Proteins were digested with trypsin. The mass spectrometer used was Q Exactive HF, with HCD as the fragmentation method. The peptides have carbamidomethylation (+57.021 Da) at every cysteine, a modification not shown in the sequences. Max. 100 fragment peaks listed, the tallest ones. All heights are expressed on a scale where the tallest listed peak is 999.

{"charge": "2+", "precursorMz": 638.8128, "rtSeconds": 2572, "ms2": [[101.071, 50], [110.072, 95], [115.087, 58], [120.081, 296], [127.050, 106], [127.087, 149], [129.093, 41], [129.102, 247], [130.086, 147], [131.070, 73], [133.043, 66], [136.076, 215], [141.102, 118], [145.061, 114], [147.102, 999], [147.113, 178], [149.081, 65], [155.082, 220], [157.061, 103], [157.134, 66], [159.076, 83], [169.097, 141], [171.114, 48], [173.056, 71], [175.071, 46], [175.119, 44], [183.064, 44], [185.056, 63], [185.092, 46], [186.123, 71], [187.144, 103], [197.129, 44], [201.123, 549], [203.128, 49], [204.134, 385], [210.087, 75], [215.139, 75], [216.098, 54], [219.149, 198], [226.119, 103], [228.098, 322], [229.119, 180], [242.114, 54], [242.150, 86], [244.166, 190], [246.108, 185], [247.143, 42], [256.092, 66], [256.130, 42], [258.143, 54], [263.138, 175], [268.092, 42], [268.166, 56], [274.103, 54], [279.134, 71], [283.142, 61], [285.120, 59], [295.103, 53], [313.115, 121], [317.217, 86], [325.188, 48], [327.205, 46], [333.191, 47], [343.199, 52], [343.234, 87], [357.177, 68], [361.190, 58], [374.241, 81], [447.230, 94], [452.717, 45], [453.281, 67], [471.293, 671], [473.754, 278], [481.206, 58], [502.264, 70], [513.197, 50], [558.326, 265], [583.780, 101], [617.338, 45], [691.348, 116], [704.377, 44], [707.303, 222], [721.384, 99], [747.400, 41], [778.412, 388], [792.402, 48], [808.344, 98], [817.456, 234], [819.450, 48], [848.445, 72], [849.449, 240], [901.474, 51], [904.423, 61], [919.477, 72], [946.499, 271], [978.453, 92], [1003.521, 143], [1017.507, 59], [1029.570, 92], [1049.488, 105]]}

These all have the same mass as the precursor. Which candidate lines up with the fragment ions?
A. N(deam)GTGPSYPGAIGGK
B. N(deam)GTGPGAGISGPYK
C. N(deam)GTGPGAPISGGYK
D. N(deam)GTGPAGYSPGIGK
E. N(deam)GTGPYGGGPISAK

Answer: D
Matched ions (b and y): 10 for A, 9 for B, 9 for C, 15 for D and 8 for E.

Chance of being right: 0.98
Matched peaks: 147.113: y1 | 204.134: y2 | 317.217: y3 | 374.241: y4 | 471.293: y5 | 558.326: y6 | 721.384: y7 | 778.412: y8 | 849.449: y9 | 946.499: y10 | 473.754: y10++ | 1003.521: y11 | 502.264: y11++ | 173.056: b2 | 274.103: b3 | 129.102: y1-H2O | 130.086: y1-NH3 | 186.123: y2-H2O | 256.092: b3-H2O | 313.115: b4-H2O | 481.206: b6-H2O | 145.061: a2 | 246.108: a3 | 216.098: int. GTG | 226.119: int. GPA | 242.114: int. SPG | 256.130: int. TGP | 268.166: int. PGI | 283.142: int. GPAG | 325.188: int. PGIG | 136.076: Y immonium